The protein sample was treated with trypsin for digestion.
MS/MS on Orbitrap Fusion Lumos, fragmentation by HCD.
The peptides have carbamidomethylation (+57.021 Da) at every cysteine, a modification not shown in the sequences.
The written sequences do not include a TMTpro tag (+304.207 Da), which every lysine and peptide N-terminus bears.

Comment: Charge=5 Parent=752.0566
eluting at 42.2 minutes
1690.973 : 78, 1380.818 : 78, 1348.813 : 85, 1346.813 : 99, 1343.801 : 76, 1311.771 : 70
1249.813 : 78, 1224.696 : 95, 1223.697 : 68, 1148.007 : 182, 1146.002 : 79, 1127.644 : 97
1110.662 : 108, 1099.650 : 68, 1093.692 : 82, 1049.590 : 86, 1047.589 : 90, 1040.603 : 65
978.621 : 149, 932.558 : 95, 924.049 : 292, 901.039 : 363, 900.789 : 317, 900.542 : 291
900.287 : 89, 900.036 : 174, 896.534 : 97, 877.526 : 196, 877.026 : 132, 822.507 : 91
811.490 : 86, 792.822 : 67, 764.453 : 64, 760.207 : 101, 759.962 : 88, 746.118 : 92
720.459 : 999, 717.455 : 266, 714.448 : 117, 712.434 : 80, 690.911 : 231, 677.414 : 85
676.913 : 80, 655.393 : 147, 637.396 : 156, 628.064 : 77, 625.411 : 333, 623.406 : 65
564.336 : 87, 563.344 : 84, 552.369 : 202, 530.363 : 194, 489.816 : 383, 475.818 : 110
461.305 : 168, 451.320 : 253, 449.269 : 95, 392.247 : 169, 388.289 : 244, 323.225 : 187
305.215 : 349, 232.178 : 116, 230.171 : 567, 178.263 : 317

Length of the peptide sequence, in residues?
Residue count: 22.

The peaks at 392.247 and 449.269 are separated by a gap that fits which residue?
The observed gap, 57.022, agrees with the residue mass of glycine (G), 57.021.

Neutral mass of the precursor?
3755.247 Da, from (m/z − 1.00728) × 5.

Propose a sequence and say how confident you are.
{"SGPKPFSAPKPQTSPSPKPATK": 0.99}

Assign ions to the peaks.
[(451.32, "y1"), (552.37, "y2"), (623.41, "y3"), (720.46, "y4"), (1249.81, "y6"), (625.41, "y6²⁺"), (717.46, "y8²⁺"), (811.49, "y10²⁺"), (924.05, "y12²⁺"), (792.82, "y14³⁺"), (392.25, "b1"), (449.27, "b2"), (978.62, "b4"), (489.82, "b4²⁺"), (655.39, "b7²⁺"), (1380.82, "b8"), (690.91, "b8²⁺"), (637.40, "b10³⁺"), (712.43, "b12³⁺"), (746.12, "b13³⁺"), (530.36, "PK internal"), (714.45, "PSPK internal"), (932.56, "PKPFSA internal"), (305.22, "intact tag")]

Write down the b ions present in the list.
b1, b2, b4, b7, b8, b10, b12 and b13.

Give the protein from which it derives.
Adenylyl cyclase-associated protein 1 (Cap1, P40124), residues 294 to 315.

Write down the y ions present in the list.
y1, y2, y3, y4, y6, y8, y10, y12 and y14.

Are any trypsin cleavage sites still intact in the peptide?
None present.